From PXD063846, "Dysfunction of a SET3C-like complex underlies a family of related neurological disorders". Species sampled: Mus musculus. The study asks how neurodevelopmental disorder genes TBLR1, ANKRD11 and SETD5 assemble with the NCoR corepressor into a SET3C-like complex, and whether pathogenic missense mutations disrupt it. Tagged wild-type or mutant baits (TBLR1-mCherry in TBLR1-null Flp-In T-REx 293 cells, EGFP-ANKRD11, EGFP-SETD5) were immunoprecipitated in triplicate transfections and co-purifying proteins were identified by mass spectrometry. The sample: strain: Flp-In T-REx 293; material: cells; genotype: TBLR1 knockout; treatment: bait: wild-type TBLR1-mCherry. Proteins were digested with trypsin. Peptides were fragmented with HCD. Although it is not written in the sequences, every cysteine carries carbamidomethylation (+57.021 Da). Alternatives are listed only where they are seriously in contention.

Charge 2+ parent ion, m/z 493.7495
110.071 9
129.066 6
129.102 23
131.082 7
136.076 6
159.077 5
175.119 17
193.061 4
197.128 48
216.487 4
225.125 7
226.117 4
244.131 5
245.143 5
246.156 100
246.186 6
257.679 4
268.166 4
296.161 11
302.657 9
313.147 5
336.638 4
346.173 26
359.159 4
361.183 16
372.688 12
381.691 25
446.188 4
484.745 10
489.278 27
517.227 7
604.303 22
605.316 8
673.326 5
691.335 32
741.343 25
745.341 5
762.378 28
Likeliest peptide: (pyro)-QIASDKDAR
Confidence: very high
Also possible: nothing close
Theoretical neutral mass: 985.4829 Da
Precursor mass error: +1.6 ppm
Bond coverage: 7 of 8
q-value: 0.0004
Protein: Nuclear receptor corepressor 1 (Ncor1, Q60974)
Stretches of unproven order: Q1-I2
Assigned peaks:
110.071 9 n/a
129.066 6 n/a
129.102 23 n/a
131.082 7 int. AS-CO
136.076 6 n/a
159.077 5 int. AS
175.119 17 y1
193.061 4 n/a
197.128 48 a2
216.487 4 n/a
225.125 7 b2
226.117 4 n/a
244.131 5 int. DK
245.143 5 y4^2
246.156 100 y2
246.186 6 n/a
257.679 4 n/a
268.166 4 a3
296.161 11 b3
302.657 9 y5^2
313.147 5 n/a
336.638 4 n/a
346.173 26 y6^2
359.159 4 int. DKD
361.183 16 y3
372.688 12 y7-H2O^2
381.691 25 y7^2
446.188 4 int. SDKD
484.745 10 prec-H2O^2
489.278 27 y4
517.227 7 n/a
604.303 22 y5
605.316 8 n/a
673.326 5 y6-H2O
691.335 32 y6
741.343 25 b7
745.341 5 n/a
762.378 28 y7